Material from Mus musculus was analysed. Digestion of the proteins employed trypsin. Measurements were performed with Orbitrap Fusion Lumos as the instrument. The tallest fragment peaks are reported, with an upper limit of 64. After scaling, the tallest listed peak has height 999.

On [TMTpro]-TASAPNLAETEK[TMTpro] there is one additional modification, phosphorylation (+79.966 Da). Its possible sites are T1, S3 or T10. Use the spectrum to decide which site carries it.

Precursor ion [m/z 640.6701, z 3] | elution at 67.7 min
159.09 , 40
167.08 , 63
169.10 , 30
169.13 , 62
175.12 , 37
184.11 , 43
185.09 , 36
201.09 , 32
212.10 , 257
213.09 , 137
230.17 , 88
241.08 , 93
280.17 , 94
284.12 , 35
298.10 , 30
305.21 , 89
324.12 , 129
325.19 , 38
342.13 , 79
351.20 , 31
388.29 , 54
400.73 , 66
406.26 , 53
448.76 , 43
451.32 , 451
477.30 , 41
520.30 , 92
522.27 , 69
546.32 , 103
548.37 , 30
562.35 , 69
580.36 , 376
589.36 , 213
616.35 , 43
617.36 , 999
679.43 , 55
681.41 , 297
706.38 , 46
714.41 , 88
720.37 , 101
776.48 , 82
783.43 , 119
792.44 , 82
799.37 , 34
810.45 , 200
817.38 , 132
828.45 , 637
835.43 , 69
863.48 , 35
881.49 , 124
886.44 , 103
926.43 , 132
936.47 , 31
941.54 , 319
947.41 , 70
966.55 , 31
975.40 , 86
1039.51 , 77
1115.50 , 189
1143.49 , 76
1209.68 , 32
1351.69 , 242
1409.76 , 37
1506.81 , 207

The site of modification is S3; the peptide is [TMTpro]-TAS[Phospho]APNLAETEK[TMTpro]. The ions b1 at 406.26 and b2 at 477.30 fit S3 and not T1. Ion evidence (y3 at 681.41, y4 at 810.45 and b6 at 926.43) fits S3, not T10.

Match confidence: confident, 99%
Identified fragments: 169.10 [internal AP], 184.11 [internal PN-CO], 201.09 [internal AE], 212.10 [internal PN], 305.21 [intact tag], 325.19 [internal PNL], 406.26 [b1], 451.32 [y1], 477.30 [b2], 546.32 [b3-H3PO4], 562.35 [y2-H2O], 580.36 [y2], 617.36 [b4-H3PO4], 681.41 [y3], 714.41 [b5-H3PO4], 792.44 [y4-H2O], 810.45 [y4], 828.45 [b6-H3PO4], 863.48 [y5-H2O], 881.49 [y5], 926.43 [b6], 941.54 [b7-H3PO4], 1039.51 [b7]